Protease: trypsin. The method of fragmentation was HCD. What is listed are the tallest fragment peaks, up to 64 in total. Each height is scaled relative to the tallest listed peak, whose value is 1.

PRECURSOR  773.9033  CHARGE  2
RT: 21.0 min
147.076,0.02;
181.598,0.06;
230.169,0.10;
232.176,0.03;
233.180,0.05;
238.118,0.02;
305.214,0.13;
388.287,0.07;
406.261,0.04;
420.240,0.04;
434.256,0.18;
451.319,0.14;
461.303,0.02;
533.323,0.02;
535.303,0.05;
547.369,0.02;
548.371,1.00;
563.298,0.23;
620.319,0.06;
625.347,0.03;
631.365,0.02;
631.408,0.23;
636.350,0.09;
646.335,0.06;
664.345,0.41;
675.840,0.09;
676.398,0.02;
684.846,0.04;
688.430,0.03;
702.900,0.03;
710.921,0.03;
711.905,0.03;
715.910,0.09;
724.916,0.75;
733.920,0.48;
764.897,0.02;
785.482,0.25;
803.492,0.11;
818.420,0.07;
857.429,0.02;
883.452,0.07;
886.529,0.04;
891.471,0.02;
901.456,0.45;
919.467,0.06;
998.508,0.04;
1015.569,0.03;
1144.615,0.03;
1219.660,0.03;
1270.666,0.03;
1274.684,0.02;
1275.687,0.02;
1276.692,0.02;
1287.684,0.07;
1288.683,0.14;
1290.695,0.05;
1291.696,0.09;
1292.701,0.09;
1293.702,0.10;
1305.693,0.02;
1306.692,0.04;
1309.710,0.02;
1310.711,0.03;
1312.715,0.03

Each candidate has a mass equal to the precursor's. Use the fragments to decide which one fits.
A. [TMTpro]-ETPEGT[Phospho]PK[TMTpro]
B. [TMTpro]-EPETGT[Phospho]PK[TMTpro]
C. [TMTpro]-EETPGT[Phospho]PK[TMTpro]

Chosen: C ([TMTpro]-EETPGT[Phospho]PK[TMTpro]). How many b and y ions match? 5 for A, 4 for B and 7 for C.

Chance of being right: 99%
Identified fragments:
305.214,cleaved tag
406.261,a1
434.256,b1
451.319,y1
535.303,a2
548.371,y2
563.298,b2
631.408,y3-H3PO4
636.350,a3
646.335,b3-H2O
664.345,b3
688.430,y4-H3PO4
724.916,precursor-H3PO4++
764.897,precursor-H2O++
785.482,y5-H3PO4
818.420,b5
883.452,y5
886.529,y6-H3PO4
901.456,b6-H3PO4
998.508,b7-H3PO4
1015.569,y7-H3PO4